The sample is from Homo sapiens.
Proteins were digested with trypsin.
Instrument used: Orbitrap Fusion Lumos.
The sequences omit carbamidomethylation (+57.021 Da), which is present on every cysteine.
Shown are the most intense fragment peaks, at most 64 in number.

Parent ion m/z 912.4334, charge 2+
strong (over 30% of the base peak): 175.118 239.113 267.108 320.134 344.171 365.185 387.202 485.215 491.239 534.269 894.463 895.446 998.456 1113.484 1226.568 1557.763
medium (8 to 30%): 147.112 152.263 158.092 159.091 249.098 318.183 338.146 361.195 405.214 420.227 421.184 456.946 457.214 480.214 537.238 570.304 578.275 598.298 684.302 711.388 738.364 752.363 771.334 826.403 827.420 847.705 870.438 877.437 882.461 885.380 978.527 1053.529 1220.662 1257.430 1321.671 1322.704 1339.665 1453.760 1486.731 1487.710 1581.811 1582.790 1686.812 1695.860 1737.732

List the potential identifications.
HEAFLLDLNSFGDSMK - 99%

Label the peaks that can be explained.
267.108 b2, 1113.484 y10, 1557.763 y14, 320.134 b3-H2O, 1226.568 y11, 239.113 a2, 998.456 y9, 365.185 y3, 485.215 b4, 598.298 b5, 537.238 y5, 338.146 b3, 1339.665 y12, 1486.731 y13, 826.403 b7, 249.098 b2-H2O, 684.302 y6, 711.388 b6, 771.334 y7, 1686.812 y15, 1321.671 y12-H2O, 885.380 y8, 570.304 a5, 1053.529 b9, 480.214 y4, 147.112 y1

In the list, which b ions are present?
b2, b3, b4, b5, b6, b7 and b9.

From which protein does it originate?
Spectrin alpha chain, erythrocytic 1 (SPTA1, P02549), residues 941 to 956.

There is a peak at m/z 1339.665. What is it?
The peak at m/z 1339.665 belongs to y12, i.e. the last 12 residues (LLDLNSFGDSMK), charge 1+.

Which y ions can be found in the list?
y1, y3, y4, y5, y6, y7, y8, y9, y10, y11, y12, y13, y14 and y15.